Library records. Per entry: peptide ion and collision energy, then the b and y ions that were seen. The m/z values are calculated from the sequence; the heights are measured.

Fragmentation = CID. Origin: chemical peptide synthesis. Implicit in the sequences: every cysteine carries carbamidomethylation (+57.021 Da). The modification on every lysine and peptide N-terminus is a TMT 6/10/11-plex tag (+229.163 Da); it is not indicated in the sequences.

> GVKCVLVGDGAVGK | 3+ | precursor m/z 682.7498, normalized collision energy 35
372.263 2 b(3)++
376.276 6 y(1)
386.260 2 b(2)
433.297 36 y(2)
452.278 9 b(4)++
501.812 31 b(5)++
532.366 25 y(3)
558.354 100 b(6)++
603.403 7 y(4)
607.888 78 b(7)++
636.399 22 b(8)++
652.366 2 y(11)++
660.424 60 y(5)
693.913 77 b(9)++
722.423 31 b(10)++
743.518 8 b(3)
757.942 59 b(11)++
775.451 10 y(6)
807.476 36 b(12)++
830.995 3 y(12)++
832.473 44 y(7)
835.987 7 b(13)++
880.529 2 y(13)++
931.541 16 y(8)
1002.617 3 b(5)
1044.625 6 y(9)
1115.701 3 b(6)
1214.770 2 b(7)
1386.818 1 b(9)

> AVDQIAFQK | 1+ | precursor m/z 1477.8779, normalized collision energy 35
504.334 31 y(2)
515.303 100 b(3)
643.361 62 b(4)
651.403 48 y(3)
722.440 73 y(4)
756.445 83 b(5)
827.482 84 b(6)
835.524 20 y(5)
963.582 98 y(6)
974.551 60 b(7)
1078.609 25 y(7)
1102.609 54 b(8)
1177.678 11 y(8)

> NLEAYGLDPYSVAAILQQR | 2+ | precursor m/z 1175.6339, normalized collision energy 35
344.213 2 b(1)
457.297 3 b(2)
544.320 5 y(4)
586.340 14 b(3)
657.404 13 y(5)
728.441 2 y(6)
799.478 6 y(7)
820.440 12 b(5)
877.462 9 b(6)
898.547 2 y(8)
985.579 4 y(9)
990.546 11 b(7)
1105.573 84 b(8)
1148.642 2 y(10)
1245.695 100 y(11)
1360.722 10 y(12)
1365.689 2 b(10)
1473.806 3 y(13)
1530.828 14 y(14)
1551.789 2 b(12)
1622.826 2 b(13)
1693.891 11 y(15)
1764.928 6 y(16)
1806.948 3 b(15)
1893.970 2 y(17)
1920.032 2 b(16)